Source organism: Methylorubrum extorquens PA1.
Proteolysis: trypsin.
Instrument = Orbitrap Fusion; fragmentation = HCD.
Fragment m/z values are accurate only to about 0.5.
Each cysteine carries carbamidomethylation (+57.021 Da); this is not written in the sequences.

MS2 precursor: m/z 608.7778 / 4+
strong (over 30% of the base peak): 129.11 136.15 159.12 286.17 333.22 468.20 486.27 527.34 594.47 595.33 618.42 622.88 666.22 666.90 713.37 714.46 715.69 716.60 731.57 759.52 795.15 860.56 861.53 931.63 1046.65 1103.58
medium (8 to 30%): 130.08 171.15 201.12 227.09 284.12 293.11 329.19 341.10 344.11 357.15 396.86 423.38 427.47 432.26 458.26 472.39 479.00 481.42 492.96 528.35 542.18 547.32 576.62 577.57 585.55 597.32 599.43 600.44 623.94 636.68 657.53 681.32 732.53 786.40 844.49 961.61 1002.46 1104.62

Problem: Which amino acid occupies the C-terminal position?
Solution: K, that is, lysine.

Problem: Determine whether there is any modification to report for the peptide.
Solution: Negative.

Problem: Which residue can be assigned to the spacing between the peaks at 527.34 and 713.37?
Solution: gap=186.03; residue=tryptophan (W); residue mass=186.08

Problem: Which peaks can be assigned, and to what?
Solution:
y3	341.10
y3++	171.15
y5	527.34
y6	713.37
y8	961.61
y8++	481.42
y10++	594.47
y10+++	396.86
y11++	622.88
y12++	666.22
y14++	759.52
y15++	795.15
b6	844.49
b7++	458.26
b8	1002.46
b18++	1046.65
y1-H2O	129.11
y12-H2O++	657.53
y7 or b15++	860.56
imm Y	136.15
imm W	159.12
y6 isotope	714.46

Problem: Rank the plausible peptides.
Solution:
  YKEMYEASVSGPETFWGEHGK | 0.98

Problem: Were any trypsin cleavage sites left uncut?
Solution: 1 (after K2).